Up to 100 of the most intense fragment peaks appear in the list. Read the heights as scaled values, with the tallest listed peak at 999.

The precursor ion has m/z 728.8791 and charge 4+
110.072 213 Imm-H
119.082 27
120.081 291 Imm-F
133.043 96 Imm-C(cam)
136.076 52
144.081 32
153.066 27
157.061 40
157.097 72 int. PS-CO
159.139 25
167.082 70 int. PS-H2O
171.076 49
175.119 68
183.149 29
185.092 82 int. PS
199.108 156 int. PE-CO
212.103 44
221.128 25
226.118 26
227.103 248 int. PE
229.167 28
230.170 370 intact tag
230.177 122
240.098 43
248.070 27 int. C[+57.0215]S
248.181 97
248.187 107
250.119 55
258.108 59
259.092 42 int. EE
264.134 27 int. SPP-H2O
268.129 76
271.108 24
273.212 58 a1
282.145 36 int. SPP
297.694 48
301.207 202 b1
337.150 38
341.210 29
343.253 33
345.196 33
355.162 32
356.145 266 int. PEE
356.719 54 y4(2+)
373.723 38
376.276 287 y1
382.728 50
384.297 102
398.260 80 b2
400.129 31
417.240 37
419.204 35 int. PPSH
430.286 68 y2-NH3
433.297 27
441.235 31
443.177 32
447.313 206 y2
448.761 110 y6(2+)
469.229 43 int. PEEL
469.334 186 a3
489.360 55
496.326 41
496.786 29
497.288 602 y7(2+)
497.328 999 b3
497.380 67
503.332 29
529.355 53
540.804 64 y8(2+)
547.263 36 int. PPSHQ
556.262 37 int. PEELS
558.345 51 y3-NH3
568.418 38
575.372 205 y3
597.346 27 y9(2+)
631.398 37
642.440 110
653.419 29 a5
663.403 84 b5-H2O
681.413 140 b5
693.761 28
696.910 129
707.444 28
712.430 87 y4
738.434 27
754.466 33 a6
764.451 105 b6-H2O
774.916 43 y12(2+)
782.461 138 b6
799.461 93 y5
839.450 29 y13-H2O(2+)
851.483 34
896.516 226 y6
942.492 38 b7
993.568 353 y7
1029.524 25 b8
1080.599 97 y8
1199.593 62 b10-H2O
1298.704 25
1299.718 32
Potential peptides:
* [+229.1629]-APVPSTC[+57.0215]SSTFPEELSPPSHQAK[+229.1629] (99%)
Modified residues: a TMT 6/10/11-plex tag on the N-terminus, carbamidomethylation on C7 and a TMT 6/10/11-plex tag on K23
Elemental formula: C122[13C]8H204N30[15N]2O41S
Monoisotopic mass: 2911.4792 Da
Intensity explained: 74%
Bonds covered: 17 of 22
From protein: Nuclear mitotic apparatus protein 1 (NUMA1, Q14980)
Organism: Homo sapiens
Measured neutral mass: 2911.487 Da
Stretches of unproven order: P4-S5, S9-F11, P12-E14

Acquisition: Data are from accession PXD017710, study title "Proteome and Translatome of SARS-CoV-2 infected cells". Origin (species): Homo sapiens. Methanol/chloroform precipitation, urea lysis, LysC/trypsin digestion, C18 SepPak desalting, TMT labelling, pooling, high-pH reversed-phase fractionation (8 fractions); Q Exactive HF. The sample: run type: fraction series; material: cells; fraction: 4. Proteolysis: trypsin. Spectra from Q Exactive HF, fragmentation method HCD.